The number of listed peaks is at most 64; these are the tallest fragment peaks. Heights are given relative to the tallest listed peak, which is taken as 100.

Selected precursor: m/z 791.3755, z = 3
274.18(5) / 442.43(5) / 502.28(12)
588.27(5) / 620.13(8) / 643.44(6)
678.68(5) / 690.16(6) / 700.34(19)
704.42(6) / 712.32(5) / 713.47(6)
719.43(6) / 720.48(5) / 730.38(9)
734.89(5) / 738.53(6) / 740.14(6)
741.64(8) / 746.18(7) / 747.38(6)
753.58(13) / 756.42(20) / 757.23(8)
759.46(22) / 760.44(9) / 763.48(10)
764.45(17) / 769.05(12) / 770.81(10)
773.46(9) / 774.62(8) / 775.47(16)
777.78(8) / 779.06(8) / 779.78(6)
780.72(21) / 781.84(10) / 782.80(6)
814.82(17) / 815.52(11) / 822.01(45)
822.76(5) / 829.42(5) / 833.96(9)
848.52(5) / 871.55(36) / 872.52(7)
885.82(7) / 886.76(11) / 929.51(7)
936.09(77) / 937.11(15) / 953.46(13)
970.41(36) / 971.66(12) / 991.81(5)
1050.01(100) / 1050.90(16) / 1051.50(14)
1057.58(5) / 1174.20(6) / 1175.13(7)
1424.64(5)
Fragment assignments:
- y3 +PAS, 274.18
- y4 +C[+125.0477], 502.28
- y6 +VE, 730.38
- b5, 829.42
- b7 +ID, 1057.58
- b9^2+ +DI, 643.44
- b13^2+, 822.01
- b14^2+ +V, 871.55
- b15^2+ +E, 936.09
- b16^2+ +C[+125.0477], 1050.01
- b18^3+ +PA, 756.42
- y6-H2O, 712.32
- b10^2+ or b16^3+, 700.34
- b12-H2O^2+ or b12-NH3^2+, 777.78
Assignment: [+229.1629]-HPHDIIDDINS[+27.9949]GAVEC[+125.0477]PAS
ID confidence: 0.40
Other candidates: something else - 0.60

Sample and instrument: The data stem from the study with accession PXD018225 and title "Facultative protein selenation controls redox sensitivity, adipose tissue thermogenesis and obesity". Biological source: Mus musculus. The protease used was trypsin. Spectra were acquired by CID fragmentation; the instrument was LTQ Orbitrap Velos. Fragment tolerance: 0.5 m/z.